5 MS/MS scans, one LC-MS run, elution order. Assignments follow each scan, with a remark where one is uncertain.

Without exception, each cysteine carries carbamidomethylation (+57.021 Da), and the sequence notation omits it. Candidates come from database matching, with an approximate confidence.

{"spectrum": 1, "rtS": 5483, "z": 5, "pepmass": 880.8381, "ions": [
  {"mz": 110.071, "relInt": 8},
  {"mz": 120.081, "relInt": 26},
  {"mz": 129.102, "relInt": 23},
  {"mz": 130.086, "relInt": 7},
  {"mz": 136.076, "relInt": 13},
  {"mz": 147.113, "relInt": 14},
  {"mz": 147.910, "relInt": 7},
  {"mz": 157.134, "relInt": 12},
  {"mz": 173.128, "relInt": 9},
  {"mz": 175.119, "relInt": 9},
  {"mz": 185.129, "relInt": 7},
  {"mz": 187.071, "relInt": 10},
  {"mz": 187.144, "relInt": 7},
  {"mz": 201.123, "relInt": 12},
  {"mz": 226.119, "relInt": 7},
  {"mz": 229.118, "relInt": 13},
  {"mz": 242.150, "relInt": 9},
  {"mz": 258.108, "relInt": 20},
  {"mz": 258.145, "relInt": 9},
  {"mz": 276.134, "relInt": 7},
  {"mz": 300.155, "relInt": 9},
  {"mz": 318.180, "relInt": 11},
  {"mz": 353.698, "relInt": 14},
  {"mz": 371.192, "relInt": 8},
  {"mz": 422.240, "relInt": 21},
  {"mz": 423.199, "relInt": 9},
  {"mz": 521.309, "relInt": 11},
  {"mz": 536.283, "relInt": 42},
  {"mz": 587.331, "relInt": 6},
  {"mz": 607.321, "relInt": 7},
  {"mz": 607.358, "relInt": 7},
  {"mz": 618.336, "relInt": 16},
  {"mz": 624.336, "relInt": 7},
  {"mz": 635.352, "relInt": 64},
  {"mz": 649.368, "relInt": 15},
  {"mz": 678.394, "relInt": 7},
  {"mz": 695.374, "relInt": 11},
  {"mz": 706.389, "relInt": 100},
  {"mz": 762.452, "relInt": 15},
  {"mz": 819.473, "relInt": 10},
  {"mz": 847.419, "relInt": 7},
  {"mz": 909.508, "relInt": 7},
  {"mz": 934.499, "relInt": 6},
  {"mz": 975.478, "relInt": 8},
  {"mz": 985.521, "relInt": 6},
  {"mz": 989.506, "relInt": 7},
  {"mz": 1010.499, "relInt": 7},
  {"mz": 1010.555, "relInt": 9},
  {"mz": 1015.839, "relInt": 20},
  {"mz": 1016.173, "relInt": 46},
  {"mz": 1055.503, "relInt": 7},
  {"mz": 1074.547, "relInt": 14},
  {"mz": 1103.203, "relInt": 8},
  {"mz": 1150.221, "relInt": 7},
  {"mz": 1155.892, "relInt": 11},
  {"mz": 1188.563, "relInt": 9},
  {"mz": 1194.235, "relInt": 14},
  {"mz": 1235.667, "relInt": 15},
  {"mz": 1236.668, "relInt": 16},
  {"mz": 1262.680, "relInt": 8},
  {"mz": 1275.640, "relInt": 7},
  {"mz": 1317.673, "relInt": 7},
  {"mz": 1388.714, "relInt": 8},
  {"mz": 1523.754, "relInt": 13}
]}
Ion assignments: 110.071 -> immonium H; 120.081 -> immonium F; 129.102 -> y1-H2O; 130.086 -> y1-NH3; 147.113 -> y1; 157.134 -> internal AI-CO; 185.129 -> internal AI; 187.071 -> internal GE; 201.123 -> internal VE-CO; 229.118 -> internal VE; 242.150 -> internal QL; 258.145 -> y2-NH3; 276.134 -> internal FQ; 300.155 -> internal AID; 318.180 -> b6++; 353.698 -> b7++; 371.192 -> internal QLE; 422.240 -> y3; 423.199 -> b4; 521.309 -> y4; 536.283 -> b5; 607.358 -> a6; 635.352 -> b6; 649.368 -> y5; 678.394 -> a7; 706.389 -> b7; 762.452 -> y6; 819.473 -> b8; 934.499 -> b9; 989.506 -> y17++; 1015.839 -> y26+++; 1016.173 -> y26+++ isotope; 1103.203 -> y28+++; 1155.892 -> y30+++; 1194.235 -> y31+++; 1262.680 -> y11; 1275.640 -> y22++
Possible identities:
1. HGVELVAIDGTFDPNFHEAIMQLESEEKNSGEILQVFQK at M+1 (0.75)
2. HGVELVAIDGTFDPN[Deamidated]FHEAIMQLESEEKNSGEILQVFQK (0.10)
The extra dalton could be deamidation or an isotope peak.

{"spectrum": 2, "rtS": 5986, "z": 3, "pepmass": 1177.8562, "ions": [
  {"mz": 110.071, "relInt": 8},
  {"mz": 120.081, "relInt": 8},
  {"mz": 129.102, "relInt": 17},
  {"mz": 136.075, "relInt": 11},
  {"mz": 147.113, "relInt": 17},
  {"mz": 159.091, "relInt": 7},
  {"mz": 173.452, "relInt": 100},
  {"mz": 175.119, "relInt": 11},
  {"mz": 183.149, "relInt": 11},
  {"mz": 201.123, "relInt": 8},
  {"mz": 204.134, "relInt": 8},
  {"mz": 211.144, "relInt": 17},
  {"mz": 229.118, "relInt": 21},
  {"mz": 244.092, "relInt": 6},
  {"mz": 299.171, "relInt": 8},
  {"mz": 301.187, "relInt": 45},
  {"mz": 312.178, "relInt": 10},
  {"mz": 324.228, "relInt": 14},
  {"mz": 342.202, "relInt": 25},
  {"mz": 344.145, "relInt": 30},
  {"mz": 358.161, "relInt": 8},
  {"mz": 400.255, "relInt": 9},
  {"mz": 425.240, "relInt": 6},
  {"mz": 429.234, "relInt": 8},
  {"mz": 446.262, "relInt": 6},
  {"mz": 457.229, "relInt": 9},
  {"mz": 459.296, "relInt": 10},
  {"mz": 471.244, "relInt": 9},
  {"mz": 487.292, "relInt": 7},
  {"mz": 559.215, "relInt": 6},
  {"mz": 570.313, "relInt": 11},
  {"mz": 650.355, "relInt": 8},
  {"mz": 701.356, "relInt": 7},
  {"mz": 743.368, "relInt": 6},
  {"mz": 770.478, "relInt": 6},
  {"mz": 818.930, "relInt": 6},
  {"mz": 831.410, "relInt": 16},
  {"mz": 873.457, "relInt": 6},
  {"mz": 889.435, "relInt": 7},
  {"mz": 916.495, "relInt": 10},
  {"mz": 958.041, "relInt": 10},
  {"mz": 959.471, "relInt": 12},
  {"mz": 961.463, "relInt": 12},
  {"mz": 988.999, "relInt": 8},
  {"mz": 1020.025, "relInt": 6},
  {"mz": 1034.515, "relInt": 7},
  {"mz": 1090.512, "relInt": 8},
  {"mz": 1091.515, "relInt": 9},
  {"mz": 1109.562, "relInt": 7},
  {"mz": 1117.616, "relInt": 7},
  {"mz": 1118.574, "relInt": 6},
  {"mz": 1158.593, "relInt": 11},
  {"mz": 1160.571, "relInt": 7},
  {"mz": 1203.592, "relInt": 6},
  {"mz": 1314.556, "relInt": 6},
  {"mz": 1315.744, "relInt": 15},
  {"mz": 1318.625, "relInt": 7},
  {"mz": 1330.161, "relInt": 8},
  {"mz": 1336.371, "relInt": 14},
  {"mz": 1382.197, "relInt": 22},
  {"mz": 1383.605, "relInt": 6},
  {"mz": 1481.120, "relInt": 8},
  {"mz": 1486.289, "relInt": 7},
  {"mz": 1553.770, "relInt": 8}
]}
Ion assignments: 110.071 -> immonium H; 136.075 -> immonium Y; 175.119 -> y1; 201.123 -> a2; 229.118 -> b2; 312.178 -> y2; 342.202 -> internal DLL; 344.145 -> b3; 358.161 -> internal EDL; 429.234 -> a4; 457.229 -> b4; 471.244 -> internal EDLL; 570.313 -> b5; 701.356 -> b6; 831.410 -> y6; 959.471 -> y7; 1090.512 -> y8; 1091.515 -> y8 isotope; 1203.592 -> y9; 1314.556 -> y21-NH3++; 1318.625 -> y10; 1481.120 -> y24++
Possible identities:
1. VEDLLMNAQMAEDEIMM[Oxidation]TMDIMQYQDIHR at M+1 (0.30)
2. VEDLLMNAQMAEDEIM[Oxidation]MTMDIMQYQDIHR at M+1 (0.25)
3. VEDLLMNAQMAEDEIMMTM[Oxidation]DIMQYQDIHR at M+1 (0.20)
4. VEDLLMNAQM[Oxidation]AEDEIMMTMDIMQYQDIHR at M+1 (0.15)
The site of the modification is ambiguous.

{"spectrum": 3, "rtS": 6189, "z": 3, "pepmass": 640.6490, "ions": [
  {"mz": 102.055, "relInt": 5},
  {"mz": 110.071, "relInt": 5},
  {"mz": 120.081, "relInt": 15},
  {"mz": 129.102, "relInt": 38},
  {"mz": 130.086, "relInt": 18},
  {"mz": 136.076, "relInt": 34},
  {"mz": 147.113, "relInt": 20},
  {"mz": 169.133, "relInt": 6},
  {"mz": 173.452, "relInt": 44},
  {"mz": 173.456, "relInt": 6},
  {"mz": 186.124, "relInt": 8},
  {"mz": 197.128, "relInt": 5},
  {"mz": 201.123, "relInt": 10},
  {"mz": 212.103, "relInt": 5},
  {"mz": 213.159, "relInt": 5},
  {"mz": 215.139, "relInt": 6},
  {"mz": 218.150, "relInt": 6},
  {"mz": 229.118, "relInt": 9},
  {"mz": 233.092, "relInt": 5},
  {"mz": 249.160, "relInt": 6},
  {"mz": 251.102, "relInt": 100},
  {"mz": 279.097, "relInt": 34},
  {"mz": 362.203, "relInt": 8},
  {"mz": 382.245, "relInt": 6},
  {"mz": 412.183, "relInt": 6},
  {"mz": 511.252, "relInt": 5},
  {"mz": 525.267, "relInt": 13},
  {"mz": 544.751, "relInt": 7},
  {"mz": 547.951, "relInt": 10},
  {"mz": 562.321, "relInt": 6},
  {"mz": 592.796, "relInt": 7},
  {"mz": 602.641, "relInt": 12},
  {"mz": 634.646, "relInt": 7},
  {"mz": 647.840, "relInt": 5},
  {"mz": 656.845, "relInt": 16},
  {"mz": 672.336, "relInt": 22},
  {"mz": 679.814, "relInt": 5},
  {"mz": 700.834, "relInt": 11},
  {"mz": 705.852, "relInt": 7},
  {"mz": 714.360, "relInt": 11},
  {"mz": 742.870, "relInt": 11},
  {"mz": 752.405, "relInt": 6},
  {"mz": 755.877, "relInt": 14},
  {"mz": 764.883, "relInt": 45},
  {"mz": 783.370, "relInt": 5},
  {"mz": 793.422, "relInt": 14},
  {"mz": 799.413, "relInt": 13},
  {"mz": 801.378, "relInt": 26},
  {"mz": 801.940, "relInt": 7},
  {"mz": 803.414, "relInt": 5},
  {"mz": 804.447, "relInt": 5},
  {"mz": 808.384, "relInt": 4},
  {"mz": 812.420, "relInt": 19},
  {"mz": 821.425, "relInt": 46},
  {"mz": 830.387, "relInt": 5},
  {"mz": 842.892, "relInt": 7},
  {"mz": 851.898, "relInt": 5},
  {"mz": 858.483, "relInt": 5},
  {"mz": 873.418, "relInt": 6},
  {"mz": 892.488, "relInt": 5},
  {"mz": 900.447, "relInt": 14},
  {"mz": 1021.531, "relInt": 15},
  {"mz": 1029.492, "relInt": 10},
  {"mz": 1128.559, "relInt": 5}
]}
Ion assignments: 120.081 -> immonium F; 129.102 -> y1-H2O; 130.086 -> y1-NH3; 136.076 -> immonium Y; 147.113 -> y1; 197.128 -> internal LT-H2O; 201.123 -> y2-NH3; 215.139 -> internal LT; 218.150 -> y2; 229.118 -> internal DL; 251.102 -> a2; 279.097 -> b2; 547.951 -> y15+++; 562.321 -> y6; 634.646 -> parent-H2O+++; 647.840 -> y12-H2O++; 656.845 -> y12++; 705.852 -> y13-NH3++; 714.360 -> y13++; 755.877 -> y14-H2O++; 764.883 -> y14++; 812.420 -> y15-H2O++; 821.425 -> y15++
Possible identities:
1. DYLTDLFPILEVGTSAK and a calcium ion in place of two protons (+37.947 Da), position not fixed by the fragments (0.40)

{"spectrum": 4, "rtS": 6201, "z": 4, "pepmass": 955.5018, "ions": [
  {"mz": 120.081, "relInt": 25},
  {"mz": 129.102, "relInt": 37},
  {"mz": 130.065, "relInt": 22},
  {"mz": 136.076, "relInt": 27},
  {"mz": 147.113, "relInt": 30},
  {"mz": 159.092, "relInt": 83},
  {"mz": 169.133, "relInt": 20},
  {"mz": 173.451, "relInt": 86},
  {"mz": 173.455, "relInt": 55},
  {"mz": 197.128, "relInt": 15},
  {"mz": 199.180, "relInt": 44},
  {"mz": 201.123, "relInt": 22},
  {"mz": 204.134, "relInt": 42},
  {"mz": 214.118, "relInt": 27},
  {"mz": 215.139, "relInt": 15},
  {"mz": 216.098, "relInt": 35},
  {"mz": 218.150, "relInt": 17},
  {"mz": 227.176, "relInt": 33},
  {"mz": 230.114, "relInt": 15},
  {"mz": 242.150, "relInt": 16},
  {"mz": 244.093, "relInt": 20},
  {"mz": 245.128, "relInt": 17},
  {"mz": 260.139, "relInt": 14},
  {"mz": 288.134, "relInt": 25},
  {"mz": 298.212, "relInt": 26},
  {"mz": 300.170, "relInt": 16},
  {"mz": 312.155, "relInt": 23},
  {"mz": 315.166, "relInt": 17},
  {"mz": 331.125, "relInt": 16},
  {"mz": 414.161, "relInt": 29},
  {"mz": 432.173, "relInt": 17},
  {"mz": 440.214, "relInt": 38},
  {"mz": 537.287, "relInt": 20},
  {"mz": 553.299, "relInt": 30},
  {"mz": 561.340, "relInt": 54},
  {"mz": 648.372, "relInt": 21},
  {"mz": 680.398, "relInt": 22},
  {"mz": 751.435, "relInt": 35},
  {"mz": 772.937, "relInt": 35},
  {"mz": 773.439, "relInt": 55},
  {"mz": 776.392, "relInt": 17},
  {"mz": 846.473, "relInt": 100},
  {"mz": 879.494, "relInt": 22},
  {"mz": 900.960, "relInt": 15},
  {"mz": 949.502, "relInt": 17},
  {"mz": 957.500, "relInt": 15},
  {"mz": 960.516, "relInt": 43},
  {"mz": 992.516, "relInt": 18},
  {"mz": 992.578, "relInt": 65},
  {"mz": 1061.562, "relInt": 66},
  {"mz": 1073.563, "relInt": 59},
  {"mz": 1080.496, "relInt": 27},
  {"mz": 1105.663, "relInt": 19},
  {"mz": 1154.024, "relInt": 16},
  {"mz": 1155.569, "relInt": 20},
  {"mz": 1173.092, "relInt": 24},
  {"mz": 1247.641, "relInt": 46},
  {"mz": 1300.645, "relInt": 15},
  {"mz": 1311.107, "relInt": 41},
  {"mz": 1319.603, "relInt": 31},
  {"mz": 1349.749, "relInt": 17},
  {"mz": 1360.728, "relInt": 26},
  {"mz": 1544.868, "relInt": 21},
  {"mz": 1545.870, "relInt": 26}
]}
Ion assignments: 120.081 -> immonium F; 129.102 -> y1-H2O; 136.076 -> immonium Y; 147.113 -> y1; 159.092 -> immonium W; 204.134 -> y2; 214.118 -> b2; 315.166 -> b3; 331.125 -> internal SQD; 432.173 -> internal SQDT; 561.340 -> y5; 648.372 -> y6; 846.473 -> y8; 900.960 -> b16++; 957.500 -> b17++; 960.516 -> y9; 1061.562 -> y10; 1173.092 -> b21++; 1247.641 -> y11; 1360.728 -> y12
Possible identities:
1. VNTNTYTEIILHSISNISQDTILWTNPTSPFIGK at M+1 (0.90)
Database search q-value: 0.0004

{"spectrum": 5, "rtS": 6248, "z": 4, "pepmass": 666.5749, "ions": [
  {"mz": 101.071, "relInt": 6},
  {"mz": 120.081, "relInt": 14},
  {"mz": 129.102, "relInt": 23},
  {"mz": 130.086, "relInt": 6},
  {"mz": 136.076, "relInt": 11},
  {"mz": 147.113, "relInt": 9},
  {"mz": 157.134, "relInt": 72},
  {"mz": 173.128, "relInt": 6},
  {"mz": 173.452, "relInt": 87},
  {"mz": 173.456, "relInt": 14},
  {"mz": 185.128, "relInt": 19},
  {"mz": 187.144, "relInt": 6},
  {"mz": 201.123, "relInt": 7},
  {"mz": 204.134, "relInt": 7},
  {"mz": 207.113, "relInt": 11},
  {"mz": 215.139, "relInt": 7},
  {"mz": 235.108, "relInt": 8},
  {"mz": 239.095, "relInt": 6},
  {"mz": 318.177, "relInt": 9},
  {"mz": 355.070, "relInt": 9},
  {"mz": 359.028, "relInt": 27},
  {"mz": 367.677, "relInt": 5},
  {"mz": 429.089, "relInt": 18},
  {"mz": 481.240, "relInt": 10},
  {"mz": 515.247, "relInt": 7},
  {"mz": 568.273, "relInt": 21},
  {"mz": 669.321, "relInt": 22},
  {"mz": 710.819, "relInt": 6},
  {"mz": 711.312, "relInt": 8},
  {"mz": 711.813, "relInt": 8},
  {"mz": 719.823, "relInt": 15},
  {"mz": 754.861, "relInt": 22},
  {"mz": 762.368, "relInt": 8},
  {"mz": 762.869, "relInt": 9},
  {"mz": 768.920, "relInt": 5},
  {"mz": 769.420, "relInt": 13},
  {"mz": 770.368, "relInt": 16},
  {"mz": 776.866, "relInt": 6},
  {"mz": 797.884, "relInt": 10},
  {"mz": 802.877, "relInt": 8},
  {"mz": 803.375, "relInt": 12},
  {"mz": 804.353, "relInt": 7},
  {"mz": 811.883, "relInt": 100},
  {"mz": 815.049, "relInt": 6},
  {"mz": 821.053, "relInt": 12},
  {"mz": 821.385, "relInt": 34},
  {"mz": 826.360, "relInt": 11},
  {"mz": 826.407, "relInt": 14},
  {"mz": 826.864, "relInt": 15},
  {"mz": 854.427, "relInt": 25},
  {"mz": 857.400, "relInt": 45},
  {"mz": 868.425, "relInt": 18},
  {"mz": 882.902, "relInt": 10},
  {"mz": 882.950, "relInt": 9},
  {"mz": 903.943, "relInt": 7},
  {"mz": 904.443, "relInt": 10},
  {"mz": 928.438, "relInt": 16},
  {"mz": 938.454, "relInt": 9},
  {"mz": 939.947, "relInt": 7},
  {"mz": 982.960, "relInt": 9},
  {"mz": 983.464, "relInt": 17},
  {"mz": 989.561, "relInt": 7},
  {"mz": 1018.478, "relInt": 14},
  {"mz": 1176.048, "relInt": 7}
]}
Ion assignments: 101.071 -> immonium Q; 129.102 -> y1-H2O; 130.086 -> y1-NH3; 136.076 -> immonium Y; 147.113 -> y1; 157.134 -> a2; 185.128 -> b2; 204.134 -> y2; 318.177 -> y3; 481.240 -> y4; 515.247 -> b5; 568.273 -> y5; 669.321 -> y6; 711.312 -> y13++; 711.813 -> y13++ isotope; 770.368 -> y7; 826.360 -> y15++; 826.864 -> y15++ isotope; 857.400 -> y8; 882.902 -> y16++; 928.438 -> y9; 982.960 -> y18++; 983.464 -> y18++ isotope; 1018.478 -> y19++; 1176.048 -> y22++
Possible identities:
1. ALQSDIASLLTELDNIASTTSYNGK plus a calcium ion in place of two protons (+37.947 Da), site not determined (0.90)

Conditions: The study covers Sulfurospirillum multivorans and Sulfurospirillum cavolei NBRC 109482. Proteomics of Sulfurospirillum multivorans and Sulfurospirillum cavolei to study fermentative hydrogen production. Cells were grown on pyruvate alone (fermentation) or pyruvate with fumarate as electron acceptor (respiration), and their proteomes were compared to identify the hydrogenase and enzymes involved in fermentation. Recorded for this sample: material: cells; extract: crude extract, short SDS gel cleanup. The digestion used trypsin. Fragment spectra were generated by HCD and measured on Orbitrap Fusion.